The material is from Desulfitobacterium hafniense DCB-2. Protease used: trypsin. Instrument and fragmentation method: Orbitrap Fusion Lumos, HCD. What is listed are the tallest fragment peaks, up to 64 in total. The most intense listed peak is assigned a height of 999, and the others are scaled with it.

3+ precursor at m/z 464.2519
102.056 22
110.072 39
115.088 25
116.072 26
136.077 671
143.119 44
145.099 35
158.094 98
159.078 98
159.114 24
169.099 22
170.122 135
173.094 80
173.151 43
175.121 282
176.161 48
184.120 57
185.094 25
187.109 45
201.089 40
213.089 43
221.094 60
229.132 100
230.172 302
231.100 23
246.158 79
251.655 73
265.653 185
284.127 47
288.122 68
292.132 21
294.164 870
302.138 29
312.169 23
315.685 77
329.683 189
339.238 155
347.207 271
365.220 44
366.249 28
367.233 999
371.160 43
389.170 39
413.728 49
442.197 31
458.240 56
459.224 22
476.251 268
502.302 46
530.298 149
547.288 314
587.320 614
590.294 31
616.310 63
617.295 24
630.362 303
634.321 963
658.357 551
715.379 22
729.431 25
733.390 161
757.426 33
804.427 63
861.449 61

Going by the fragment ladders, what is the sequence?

In neutral form, the 3+ precursor at m/z 464.2519 has a mass of 1389.734 Da.

In the y series, reading runs from the C-terminus and begins at water plus a proton (19.018):
y1 175.121: +156.103 = R
y2 246.158: +71.037 = A
y3 347.207: +101.049 = T
y4 476.251: +129.044 = E
y5 547.288: +71.037 = A
y6 634.321: +87.033 = S
y7 733.390: +99.069 = V
y8 804.427: +71.037 = A
y9 861.449: +57.022 = G
MH+ exceeds the last y ion by 529.29, corresponding to a gap that may be H + Y, or N + W, after taking off the terminal +229.16 (this step gives no order)

b series | from N-terminus | start H+ (1.007):
b1 367.233: +366.226 = H with the terminal +229.16
b2 530.298: +163.065 = Y
b3 587.320: +57.022 = G
b4 658.357: +71.037 = A
b5 757.426: +99.069 = V

It matches [TMT6plex]-HYGAVSAETAR, which is 1389.720 Da by calculation.

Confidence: confident
Ion assignments:
102.056,immonium E
110.072,immonium H
136.077,immonium Y
145.099,internal-TA-CO
158.094,y1-NH3
159.078,internal-SA
159.114,internal-VS-CO
169.099,internal-VS-H2O
173.094,internal-TA
175.121,y1
184.120,b1++
187.109,internal-VS
201.089,internal-AE
213.089,internal-ET-H2O
221.094,internal-YG
229.132,y2-NH3
230.172,tag ion
231.100,internal-ET
246.158,y2
265.653,b2++
284.127,internal-AET-H2O
288.122,internal-SAE
292.132,internal-YGA
294.164,b3++
302.138,internal-AET
329.683,b4++
339.238,a1
347.207,y3
367.233,b1
389.170,internal-SAET
413.728,b6-H2O++
458.240,y4-H2O
459.224,y4-NH3
476.251,y4
502.302,a2
530.298,b2
547.288,y5
587.320,b3
616.310,y6-H2O
617.295,y6-NH3
630.362,a4
634.321,y6
658.357,b4
715.379,y7-H2O
729.431,a5
733.390,y7
757.426,b5
804.427,y8
861.449,y9